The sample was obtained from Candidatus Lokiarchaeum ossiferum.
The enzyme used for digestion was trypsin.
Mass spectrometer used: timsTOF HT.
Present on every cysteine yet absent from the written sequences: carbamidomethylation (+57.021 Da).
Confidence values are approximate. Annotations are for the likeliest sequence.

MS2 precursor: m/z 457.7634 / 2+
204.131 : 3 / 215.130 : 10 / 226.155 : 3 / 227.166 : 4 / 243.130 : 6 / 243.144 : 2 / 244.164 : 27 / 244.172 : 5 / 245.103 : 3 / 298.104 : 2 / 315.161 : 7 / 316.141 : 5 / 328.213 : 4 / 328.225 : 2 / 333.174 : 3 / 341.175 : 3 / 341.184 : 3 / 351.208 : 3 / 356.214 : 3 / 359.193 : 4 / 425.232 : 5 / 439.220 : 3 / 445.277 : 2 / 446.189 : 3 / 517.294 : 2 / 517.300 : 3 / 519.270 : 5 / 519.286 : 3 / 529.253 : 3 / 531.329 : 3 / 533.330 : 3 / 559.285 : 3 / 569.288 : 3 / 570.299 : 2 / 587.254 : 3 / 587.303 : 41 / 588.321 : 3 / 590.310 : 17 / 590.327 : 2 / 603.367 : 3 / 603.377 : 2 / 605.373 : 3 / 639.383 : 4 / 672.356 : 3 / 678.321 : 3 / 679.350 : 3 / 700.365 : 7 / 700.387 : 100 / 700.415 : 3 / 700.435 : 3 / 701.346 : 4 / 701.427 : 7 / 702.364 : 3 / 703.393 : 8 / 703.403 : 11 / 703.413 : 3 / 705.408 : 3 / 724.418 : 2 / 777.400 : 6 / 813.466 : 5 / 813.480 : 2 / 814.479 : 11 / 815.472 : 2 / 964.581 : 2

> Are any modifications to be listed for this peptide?
Negative.

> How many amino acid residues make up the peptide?
The peptide is 8 residues long.

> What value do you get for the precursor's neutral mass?
The value is 913.512 Da, the product of (m/z − 1.00728) and 2.

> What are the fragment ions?
y2: 244.164
y3: 359.193
y5: 587.303
y6: 700.387
y7: 813.466
b3: 328.225
y2-H2O: 226.155
y3-H2O: 341.184
y5-H2O: 569.288

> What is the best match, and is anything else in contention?
TLIEVDPK
Reliability: secure, 98%